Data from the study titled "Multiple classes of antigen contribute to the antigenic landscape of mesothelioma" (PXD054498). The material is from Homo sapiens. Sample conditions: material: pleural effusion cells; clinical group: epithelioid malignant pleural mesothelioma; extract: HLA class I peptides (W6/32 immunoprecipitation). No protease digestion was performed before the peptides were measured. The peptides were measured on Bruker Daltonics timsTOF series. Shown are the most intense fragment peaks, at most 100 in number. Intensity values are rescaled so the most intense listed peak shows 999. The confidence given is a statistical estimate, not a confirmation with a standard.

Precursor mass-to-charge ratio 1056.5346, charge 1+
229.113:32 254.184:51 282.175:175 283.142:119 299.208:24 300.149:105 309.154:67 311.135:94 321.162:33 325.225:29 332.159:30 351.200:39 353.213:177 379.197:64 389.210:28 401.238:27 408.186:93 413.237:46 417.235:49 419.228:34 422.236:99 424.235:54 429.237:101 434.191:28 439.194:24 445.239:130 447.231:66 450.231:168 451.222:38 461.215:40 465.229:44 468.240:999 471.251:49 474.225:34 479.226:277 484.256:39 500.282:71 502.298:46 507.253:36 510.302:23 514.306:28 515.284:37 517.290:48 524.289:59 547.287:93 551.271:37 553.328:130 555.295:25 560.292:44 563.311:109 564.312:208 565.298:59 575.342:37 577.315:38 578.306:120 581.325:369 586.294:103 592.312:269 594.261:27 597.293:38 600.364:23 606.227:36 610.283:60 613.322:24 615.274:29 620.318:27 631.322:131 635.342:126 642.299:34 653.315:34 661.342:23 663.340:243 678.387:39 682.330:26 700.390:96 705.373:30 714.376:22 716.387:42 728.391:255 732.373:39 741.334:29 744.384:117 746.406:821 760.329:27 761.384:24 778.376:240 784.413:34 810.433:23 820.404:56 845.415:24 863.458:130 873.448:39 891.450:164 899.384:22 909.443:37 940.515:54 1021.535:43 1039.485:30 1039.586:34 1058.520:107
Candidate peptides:
* FYPAIADLF [0.99]
PTMs: none
Molecular formula: C54H73N9O13
Monoisotopic mass: 1055.5328 Da
Mass error: -5.2 ppm
Intensity explained: 64%
Cleavages seen: 8 of 8
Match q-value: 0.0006
Protein: Endoplasmic reticulum protein SC65 (P3H4, Q92791)
Organism: Homo sapiens
Measured neutral mass: 1055.527 Da
Labelled peaks: internal-PAIAD (468.240) | y7 (746.406) | internal-PAIADL (581.325) | b4 (479.226) | b5 (592.312) | y7-H2O (728.391) | b6 (663.340) | b7 (778.376) | a5 (564.312) | internal-PAIA (353.213) | internal-PAI (282.175) | b8 (891.450) | y6-H2O (631.322) | internal-YPAI (445.239) | a8 (863.458) | a6 (635.342) | y5 (578.306) | a2 (283.142) | internal-IAD (300.149) | b2 (311.135) | b3 (408.186) | y4-H2O (447.231) | internal-IADL (413.237) | y5-H2O (560.292) | y4 (465.229) | b4-H2O (461.215) | b8-H2O (873.448) | a4 (451.222) | y8 (909.443) | prec-NH3 (1039.485) | internal-YPA (332.159) | b7-H2O (760.329)